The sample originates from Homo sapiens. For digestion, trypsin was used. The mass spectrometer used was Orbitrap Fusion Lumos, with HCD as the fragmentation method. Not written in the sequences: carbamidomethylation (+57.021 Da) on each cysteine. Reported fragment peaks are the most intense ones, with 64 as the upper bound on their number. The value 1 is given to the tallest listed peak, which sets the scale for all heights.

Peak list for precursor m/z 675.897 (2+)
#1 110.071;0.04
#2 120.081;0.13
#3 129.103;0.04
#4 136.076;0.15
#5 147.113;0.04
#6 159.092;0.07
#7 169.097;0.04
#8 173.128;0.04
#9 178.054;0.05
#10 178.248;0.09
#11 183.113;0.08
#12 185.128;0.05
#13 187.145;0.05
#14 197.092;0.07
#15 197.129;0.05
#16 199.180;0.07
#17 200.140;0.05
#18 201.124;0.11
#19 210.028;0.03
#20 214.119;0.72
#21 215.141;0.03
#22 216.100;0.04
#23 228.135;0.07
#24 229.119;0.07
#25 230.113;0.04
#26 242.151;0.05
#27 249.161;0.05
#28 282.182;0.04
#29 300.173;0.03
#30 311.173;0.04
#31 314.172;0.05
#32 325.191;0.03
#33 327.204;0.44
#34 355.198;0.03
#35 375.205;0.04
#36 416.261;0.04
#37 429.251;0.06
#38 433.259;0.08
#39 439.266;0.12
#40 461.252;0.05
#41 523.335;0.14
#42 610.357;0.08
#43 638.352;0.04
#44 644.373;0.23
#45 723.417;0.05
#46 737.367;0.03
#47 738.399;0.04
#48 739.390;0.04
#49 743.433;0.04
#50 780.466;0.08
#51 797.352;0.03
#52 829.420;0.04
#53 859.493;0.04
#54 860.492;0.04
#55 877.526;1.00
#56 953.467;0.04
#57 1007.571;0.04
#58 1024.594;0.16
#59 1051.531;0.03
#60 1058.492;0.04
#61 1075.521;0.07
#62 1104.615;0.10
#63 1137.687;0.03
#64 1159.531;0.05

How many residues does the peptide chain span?
13 residues.

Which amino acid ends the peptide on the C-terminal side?
Lysine, symbol K.

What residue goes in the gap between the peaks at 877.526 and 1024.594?
Observed 147.068, residue mass 147.068, matched to phenylalanine (F).

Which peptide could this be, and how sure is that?
VNLFPGLSPSALK(+8.01)
Match probability: 99%

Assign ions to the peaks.
877.526 is y9, 214.119 is b2, 327.204 is b3, 1024.594 is y10, 523.335 is y5, 120.081 is Imm-F, 439.266 is y9(2+), 201.124 is int LS, 780.466 is y8, 183.113 is int LS-H2O, 228.135 is int NL, 197.092 is b2-NH3, 185.128 is int AL, 200.140 is int NL-CO, 723.417 is b7-H2O, 860.492 is y9-NH3, 173.128 is int LS-CO, 1007.571 is y10-NH3, 375.205 is int NLF, 1137.687 is y11, 355.198 is int PGLS

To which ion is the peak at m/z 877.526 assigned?
Ion y9 is the peak at m/z 877.526: the last 9 residues (PGLSPSALK), charge 1+.

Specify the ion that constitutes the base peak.
The peak at m/z 877.526 is assigned to y9, which represents the last 9 residues (PGLSPSALK), charge 1+.